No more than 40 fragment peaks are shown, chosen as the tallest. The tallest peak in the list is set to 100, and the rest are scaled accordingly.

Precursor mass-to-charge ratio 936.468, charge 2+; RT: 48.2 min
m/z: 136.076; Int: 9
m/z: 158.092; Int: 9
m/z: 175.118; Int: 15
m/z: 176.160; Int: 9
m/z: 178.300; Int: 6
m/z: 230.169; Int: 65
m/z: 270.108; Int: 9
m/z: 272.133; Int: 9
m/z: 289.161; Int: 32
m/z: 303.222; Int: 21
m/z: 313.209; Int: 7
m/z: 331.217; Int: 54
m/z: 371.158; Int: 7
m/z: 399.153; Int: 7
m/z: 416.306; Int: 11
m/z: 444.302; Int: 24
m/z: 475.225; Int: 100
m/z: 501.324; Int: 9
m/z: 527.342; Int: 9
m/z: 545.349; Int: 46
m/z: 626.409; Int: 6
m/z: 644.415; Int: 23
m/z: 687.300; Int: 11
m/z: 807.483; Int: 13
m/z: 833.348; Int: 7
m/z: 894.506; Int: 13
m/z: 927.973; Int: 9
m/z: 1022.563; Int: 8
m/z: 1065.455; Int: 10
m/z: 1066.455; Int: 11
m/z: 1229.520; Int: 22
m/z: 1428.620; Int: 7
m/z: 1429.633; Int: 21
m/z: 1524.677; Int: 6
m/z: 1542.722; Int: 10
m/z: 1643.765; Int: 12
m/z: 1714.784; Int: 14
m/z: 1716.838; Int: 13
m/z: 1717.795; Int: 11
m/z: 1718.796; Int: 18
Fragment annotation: y1 (175.118), y3 (289.161), y5 (475.225), y7 (687.300), y10 (1065.455), y13 (1428.620), b1 (331.217), b2 (444.302), b3 (545.349), b4 (644.415), b5 (807.483), b6 (894.506), b7 (1022.563), y1-NH3 (158.092), y3-NH3 (272.133), y8-NH3 (833.348), y14-NH3 (1524.677), b3-H2O (527.342), b4-H2O (626.409), a1 (303.222), a2 (416.306), internal PDG (270.108), Imm-Y (136.076), tag ion (230.169), y10 13C (1066.455)
Rank 1: (tmt)-TITVYSQYPDGEGGR
Certainty: very high, 99%
Modified residues: a TMT 6/10/11-plex tag on the N-terminus | Formula: C79[13C]4H127N20[15N]O28 | Matched intensity: 75% | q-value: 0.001 | Precursor neutral mass: 1870.921 Da | Residues the ladder does not order: P9-D10, G11-E12

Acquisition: Organisms in this study: Homo sapiens and Mus musculus. Experimental condition: method: TMT isobaric labelling, high pH reversed-phase fractionation, nanoLC-MS/MS DDA; fraction: fraction 10. Protein cleavage by trypsin. Acquired with HCD fragmentation.